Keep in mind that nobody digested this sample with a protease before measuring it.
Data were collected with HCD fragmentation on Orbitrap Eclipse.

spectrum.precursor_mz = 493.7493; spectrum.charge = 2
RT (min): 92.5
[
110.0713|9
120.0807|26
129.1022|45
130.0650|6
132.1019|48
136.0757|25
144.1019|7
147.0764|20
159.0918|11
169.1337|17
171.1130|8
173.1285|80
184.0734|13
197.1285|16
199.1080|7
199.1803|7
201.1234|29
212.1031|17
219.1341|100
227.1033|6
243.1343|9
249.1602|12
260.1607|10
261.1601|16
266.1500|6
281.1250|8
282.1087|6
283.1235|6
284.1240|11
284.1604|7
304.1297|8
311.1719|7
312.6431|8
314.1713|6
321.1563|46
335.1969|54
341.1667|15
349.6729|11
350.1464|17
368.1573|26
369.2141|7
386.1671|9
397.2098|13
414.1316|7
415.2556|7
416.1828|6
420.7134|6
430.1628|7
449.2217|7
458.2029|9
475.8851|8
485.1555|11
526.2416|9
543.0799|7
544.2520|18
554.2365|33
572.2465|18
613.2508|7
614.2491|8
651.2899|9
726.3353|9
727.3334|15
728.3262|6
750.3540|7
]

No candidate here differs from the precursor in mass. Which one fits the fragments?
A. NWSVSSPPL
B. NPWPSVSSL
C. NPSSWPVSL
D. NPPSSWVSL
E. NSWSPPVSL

C, namely NPSSWPVSL.

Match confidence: almost certain
Fragment matches: 219.1341 y2+; 132.1019 y1+; 554.2365 b5-H2O+; 201.1234 y2-H2O+; 368.1573 b4-H2O+; 572.2465 b5+; 544.2520 a5+; 212.1031 b2+; 159.0918 Imm-W; 386.1671 b4+; 651.2899 b6-H2O+; 458.2029 int. PSSW; 281.1250 b3-H2O+; 415.2556 y4+; 750.3540 b7-H2O+; 284.1604 int. PVS; 282.1087 b3-NH3+; 266.1500 int. PVS-H2O